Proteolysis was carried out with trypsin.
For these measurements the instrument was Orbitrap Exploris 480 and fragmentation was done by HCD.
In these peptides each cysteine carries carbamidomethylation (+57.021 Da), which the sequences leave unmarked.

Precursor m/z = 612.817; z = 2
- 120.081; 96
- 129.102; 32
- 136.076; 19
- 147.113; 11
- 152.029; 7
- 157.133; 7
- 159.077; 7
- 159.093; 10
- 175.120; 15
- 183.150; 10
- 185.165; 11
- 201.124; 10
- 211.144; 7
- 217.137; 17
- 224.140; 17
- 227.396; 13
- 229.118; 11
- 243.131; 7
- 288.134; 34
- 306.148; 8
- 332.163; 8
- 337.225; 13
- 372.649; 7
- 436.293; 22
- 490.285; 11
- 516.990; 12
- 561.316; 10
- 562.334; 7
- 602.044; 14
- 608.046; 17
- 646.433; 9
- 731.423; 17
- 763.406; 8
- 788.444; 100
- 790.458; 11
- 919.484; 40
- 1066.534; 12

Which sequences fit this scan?
- GTFMGGLAMLAR (confident)

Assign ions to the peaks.
175.120: y1+
490.285: y4+
561.316: y5+
731.423: y7+
788.444: y8+
919.484: y9+
1066.534: y10+
159.077: b2+
306.148: b3+
288.134: b3-H2O+
120.081: F immonium

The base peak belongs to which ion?
m/z 788.444: y8+, the last 8 residues (GGLAMLAR), charge 1+.

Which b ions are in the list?
b2 and b3.

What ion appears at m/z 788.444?
m/z 788.444 is assigned as y8+, that is, the last 8 residues (GGLAMLAR), charge 1+.

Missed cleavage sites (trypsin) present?
None present.